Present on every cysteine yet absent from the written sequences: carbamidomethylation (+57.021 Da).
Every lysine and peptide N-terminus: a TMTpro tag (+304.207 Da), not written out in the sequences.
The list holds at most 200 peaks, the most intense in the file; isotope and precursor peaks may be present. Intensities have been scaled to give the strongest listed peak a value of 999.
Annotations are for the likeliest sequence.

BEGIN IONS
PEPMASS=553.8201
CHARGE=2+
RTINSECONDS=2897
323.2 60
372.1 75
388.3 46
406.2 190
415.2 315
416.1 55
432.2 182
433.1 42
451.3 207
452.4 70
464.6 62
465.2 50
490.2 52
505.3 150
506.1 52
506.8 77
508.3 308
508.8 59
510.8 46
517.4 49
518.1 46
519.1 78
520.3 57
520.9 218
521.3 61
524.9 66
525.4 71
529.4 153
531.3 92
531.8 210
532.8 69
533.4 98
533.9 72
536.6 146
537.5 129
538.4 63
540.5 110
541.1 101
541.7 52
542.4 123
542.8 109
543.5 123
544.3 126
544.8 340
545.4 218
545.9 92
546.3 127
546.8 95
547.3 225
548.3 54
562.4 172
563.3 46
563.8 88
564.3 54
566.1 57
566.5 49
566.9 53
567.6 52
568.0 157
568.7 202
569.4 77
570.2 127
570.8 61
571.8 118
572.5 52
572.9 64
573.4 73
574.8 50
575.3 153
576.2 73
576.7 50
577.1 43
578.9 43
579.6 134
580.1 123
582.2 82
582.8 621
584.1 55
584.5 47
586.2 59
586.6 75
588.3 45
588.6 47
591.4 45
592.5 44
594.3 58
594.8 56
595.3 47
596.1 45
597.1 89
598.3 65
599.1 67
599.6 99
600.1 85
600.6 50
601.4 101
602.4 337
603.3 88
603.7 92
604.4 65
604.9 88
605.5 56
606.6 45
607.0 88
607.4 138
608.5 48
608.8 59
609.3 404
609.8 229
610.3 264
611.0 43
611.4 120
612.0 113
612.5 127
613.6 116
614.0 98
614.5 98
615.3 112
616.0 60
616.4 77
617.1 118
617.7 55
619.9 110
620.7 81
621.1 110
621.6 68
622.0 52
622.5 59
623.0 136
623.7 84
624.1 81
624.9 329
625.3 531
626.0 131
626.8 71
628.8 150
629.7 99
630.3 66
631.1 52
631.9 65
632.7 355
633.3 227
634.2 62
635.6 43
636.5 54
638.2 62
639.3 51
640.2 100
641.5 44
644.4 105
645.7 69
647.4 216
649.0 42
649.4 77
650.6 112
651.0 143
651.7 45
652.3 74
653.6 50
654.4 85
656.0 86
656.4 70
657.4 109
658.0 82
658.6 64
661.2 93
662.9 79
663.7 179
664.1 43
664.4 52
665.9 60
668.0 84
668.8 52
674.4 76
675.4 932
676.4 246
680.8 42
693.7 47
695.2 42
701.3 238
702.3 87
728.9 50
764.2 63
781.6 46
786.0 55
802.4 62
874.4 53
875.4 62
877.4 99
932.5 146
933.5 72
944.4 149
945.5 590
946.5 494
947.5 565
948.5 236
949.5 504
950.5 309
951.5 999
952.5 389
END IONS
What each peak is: 432.2 y3 +PCR, 602.4 y5 +GL, 701.3 y6 +V, 406.2 b1 +T, 505.3 b2 +V, 562.4 b3 +G, 675.4 b4 +L, 932.5 b6 +PC, 544.3 b3-H2O, 657.4 b4-H2O, 544.8 p-H2O^2+, 433.1 y3 isotope, 506.1 b2 isotope, 563.3 b3 isotope, 603.3 y5 isotope, 676.4 b4 isotope, 702.3 y6 isotope, 933.5 b6 isotope
Putative peptide: TVGLPCR
Estimated confidence: good
Mods: only the fixed ones
Calculated monoisotopic mass: 1105.6239 Da
Mass error: +1.6 ppm
Bonds covered: 5 of 6
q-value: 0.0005
Neutral mass: 1105.626 Da
Order taken from the database: P5-C6

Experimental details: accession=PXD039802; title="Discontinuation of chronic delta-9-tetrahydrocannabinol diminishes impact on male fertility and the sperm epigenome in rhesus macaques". Origin (species): Macaca mulatta. Recorded for this sample: run type: fraction series; material: seminal fluid; mixed conditions: pre-THC, moderate THC, heavy THC and post-discontinuation samples plus pooled reference. Digestion was done with trypsin. For these measurements the instrument was Orbitrap Fusion. The fragment scans are low resolution (about ±0.5 m/z).